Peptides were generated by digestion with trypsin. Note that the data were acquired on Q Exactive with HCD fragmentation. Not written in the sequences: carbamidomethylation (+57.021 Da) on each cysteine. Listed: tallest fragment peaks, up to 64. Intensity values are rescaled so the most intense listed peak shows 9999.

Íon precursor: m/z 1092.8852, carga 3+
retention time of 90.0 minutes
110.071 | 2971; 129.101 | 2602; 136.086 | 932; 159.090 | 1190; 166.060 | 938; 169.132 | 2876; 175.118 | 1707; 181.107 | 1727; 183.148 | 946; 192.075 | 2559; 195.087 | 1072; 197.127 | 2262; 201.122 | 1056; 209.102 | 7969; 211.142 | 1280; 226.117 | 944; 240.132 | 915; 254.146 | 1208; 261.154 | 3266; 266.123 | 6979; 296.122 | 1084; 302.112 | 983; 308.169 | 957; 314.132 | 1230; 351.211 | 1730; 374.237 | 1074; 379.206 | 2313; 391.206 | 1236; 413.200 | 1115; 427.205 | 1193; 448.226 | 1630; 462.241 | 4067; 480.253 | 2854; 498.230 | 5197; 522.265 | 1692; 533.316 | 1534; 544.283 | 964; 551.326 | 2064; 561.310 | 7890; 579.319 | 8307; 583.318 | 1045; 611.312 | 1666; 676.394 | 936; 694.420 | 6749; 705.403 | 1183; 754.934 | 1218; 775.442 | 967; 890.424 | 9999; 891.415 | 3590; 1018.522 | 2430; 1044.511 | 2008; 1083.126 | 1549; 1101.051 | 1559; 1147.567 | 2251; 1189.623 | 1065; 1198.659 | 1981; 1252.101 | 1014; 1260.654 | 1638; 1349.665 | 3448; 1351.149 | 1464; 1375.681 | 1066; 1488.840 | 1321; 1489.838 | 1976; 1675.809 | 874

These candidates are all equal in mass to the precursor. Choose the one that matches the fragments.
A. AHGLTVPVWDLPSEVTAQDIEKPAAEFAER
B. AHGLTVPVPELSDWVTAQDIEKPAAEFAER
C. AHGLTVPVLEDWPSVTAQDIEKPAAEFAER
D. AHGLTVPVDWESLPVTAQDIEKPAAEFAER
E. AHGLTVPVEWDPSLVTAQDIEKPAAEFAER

Select A (AHGLTVPVWDLPSEVTAQDIEKPAAEFAER). Matched b and y ions by option: 18 for A, 15 for B, 15 for C, 16 for D and 15 for E.

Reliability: very strong, 99%
Peaks accounted for:
110.07  imm H
159.09  imm W
169.13  internal VP-28
175.12  y1
181.11  a2
183.15  internal LP-28
195.09  internal HG
197.13  internal VP
201.12  internal TV
209.10  b2
211.14  internal LP
240.13  internal PAA
266.12  b3
296.12  internal PSE-18
302.11  internal WD
308.17  internal HGL
314.13  internal PSE
351.21  a4
379.21  b4
413.20  internal DLPS
462.24  b5-18
480.25  b5
498.23  internal PVWD
522.27  y4
551.33  a6
561.31  b6-18
579.32  b6
611.31  internal PVWDL
775.44  b8
890.42  y8
1018.52  y9
1044.51  y19^2+
1101.05  y20^2+
1147.57  y10
1189.62  b11
1260.65  y11
1349.67  y24^2+
1375.68  y12
1675.81  y15